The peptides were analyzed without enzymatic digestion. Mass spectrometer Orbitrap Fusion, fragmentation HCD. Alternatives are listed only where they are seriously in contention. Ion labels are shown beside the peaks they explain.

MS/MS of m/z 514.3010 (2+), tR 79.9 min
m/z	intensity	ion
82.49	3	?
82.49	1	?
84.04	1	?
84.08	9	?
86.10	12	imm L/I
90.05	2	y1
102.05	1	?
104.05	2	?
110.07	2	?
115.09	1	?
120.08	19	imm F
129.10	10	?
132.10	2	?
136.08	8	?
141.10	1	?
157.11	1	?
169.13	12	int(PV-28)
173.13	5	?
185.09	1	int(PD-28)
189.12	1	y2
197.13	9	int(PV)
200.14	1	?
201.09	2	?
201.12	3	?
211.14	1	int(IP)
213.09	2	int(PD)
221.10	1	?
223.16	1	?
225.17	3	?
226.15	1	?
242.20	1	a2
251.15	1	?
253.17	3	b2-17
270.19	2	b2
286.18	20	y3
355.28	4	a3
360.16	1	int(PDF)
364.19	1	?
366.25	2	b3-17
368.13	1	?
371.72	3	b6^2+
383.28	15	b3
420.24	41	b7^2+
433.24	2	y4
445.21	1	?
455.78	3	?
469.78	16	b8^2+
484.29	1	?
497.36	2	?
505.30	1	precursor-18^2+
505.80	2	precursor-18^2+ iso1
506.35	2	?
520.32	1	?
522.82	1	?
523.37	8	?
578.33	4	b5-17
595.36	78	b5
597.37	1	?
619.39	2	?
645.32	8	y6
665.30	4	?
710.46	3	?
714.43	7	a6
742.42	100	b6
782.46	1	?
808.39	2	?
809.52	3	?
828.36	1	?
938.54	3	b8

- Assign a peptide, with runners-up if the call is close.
  RLIPDFPVA
Match confidence: very high
Other contenders: none found
Probable co-eluting peptide: SLYPSIM[Oxidation]MA, 2+, precursor 514.74. Ions: b2 201.12, y2 221.10, b3 364.19, y3 368.13, y6 665.30, b7 808.39, y7 828.36